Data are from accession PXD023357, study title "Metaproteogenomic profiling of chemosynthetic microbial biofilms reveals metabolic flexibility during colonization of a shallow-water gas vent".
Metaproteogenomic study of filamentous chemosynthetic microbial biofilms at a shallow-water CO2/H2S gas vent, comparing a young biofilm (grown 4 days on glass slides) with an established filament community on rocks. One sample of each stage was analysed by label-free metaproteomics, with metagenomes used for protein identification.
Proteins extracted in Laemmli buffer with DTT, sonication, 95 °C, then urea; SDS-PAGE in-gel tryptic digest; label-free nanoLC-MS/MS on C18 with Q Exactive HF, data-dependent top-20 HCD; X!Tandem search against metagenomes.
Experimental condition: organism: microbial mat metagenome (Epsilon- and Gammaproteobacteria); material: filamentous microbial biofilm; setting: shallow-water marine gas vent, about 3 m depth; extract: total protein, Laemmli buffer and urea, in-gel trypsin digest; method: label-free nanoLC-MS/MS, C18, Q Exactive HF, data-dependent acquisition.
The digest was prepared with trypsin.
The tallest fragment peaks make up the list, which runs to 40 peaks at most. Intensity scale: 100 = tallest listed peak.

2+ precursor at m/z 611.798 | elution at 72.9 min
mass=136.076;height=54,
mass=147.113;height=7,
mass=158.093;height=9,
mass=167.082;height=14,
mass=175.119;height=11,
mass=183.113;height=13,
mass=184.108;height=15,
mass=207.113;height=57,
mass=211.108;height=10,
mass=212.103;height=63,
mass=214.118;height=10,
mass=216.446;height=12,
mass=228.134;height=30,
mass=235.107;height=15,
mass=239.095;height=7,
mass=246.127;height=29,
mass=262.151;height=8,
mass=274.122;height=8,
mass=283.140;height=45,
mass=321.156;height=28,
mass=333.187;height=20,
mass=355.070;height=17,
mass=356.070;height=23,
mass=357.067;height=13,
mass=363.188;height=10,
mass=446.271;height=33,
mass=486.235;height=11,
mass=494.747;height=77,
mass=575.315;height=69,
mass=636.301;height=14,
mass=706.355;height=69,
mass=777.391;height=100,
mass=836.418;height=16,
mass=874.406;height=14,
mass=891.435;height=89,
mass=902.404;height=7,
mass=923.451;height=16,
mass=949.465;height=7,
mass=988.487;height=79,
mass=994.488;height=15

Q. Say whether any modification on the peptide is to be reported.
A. No modification to report.

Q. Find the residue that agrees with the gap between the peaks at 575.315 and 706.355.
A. The step is 131.040; methionine (M) has residue mass 131.040 and matches it.

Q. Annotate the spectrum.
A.
y1 +R: 175.119
y2 +S: 262.151
y3 +A: 333.187
y4 +L: 446.271
y5 +E: 575.315
y6 +M: 706.355
y7 +A: 777.391
y8 +N: 891.435
y9 +P: 988.487
y9²⁺: 494.747
b2 +YA: 235.107
y1-NH3: 158.093
y8-NH3: 874.406
y9-NH3²⁺: 486.235
a2: 207.113
int(PN-CO): 184.108
int(PN): 212.103
int(APN): 283.140
Imm-Y: 136.076

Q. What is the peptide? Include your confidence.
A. {"YAPNAMELASR": 0.99}

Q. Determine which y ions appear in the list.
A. y1, y2, y3, y4, y5, y6, y7, y8 and y9.